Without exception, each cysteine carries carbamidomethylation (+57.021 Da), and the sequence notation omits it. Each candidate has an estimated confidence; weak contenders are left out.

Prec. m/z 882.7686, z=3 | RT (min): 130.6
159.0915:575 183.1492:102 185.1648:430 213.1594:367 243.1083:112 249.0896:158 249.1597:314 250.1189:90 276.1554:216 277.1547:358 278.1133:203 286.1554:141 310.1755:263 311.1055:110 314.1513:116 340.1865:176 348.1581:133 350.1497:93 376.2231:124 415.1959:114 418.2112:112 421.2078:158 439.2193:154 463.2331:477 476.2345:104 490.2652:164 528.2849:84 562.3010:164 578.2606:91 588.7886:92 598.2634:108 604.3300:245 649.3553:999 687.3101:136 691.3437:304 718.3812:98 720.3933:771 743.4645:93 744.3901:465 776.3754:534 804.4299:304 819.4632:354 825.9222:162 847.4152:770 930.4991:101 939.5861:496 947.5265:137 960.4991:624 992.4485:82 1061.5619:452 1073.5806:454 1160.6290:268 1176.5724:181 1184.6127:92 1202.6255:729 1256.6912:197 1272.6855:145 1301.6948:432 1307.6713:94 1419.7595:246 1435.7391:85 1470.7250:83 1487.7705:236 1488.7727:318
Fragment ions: 649.3553 is y5, 720.3933 is y6, 1061.5619 is y9, 185.1648 is a2, 213.1594 is b2, 819.4632 is y7, 1160.6290 is y10, 310.1755 is y2, 1176.5724 is b11, 340.1865 is int. PIE, 490.2652 is b4, 421.2078 is y3-H2O, 439.2193 is y3, 947.5265 is y8, 376.2231 is b3, 930.4991 is y8-NH3, 1307.6713 is y11, 1470.7250 is y12, 992.4485 is b9
Best candidate: VIYNPGTCSIAYM[+15.9949]VNQVAPIEYK
Confidence: almost certain
Formula: C119H184N28O36S2
Precursor error: -1.1 ppm
Protein match: OsmC family peroxiredoxin (aq_1515, O67481)
Species: Aquifex aeolicus
Stretches of unproven order: V1-I2, P5-S9, I10-A11, P19-I20, Y22-K23

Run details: The sample derives from Aquifex aeolicus. Cleaved with trypsin. These are HCD spectra acquired on Q Exactive.